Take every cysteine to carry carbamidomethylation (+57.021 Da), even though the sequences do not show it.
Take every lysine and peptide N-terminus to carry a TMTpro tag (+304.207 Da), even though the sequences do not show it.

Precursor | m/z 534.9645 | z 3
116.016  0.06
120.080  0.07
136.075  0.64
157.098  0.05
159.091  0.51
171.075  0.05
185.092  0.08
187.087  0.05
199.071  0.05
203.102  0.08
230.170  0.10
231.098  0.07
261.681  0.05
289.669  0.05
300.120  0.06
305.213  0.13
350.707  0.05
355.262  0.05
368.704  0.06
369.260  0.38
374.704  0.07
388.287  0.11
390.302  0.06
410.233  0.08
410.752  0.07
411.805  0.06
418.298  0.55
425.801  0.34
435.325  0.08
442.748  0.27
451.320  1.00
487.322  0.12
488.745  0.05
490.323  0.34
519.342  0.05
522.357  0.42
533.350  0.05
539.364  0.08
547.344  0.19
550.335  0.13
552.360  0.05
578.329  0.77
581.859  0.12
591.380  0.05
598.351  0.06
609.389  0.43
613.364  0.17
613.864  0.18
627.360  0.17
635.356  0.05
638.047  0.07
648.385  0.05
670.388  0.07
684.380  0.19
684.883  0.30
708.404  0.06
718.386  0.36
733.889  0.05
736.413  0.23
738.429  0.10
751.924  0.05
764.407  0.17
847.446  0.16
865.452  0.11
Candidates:
- LCWTESAK - very high
Modifications: only the fixed ones
Chemical formula: C59[13C]14H117N13[15N]4O20S
Error: -1.0 ppm
Matched intensity: 47%
Backbone bonds with an ion: 7 of 7
Source protein: Amine oxidase [flavin-containing] B (MAOB, P27338)
Location: 155-162
Measured neutral mass: 1601.872 Da
Order not fixed by the main ion series: none
Explained peaks:
m/z 451.320: y1
m/z 578.329: b2
m/z 418.298: b1
m/z 159.091: Imm-W
m/z 609.389: y3
m/z 522.357: y2
m/z 736.413: a3
m/z 764.407: b3
m/z 847.446: b4-H2O
m/z 550.335: a2
m/z 305.213: cleaved tag
m/z 865.452: b4
m/z 738.429: y4
m/z 203.102: internal TE-CO
m/z 231.098: internal TE
m/z 390.302: a1
m/z 261.681: y2²⁺
m/z 591.380: y3-H2O

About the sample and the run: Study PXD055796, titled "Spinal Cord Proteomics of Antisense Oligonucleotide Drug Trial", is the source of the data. Sample: Homo sapiens. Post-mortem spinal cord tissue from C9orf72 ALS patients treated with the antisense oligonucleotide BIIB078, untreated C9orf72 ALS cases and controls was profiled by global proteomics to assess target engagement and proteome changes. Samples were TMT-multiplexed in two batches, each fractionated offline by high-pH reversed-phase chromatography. Recorded for this sample: run type: fraction series; material: spinal cord tissue; extract: high-pH reversed-phase peptide fraction; fraction: 06. The sample was digested using trypsin. Spectra were recorded on Orbitrap Astral using HCD fragmentation.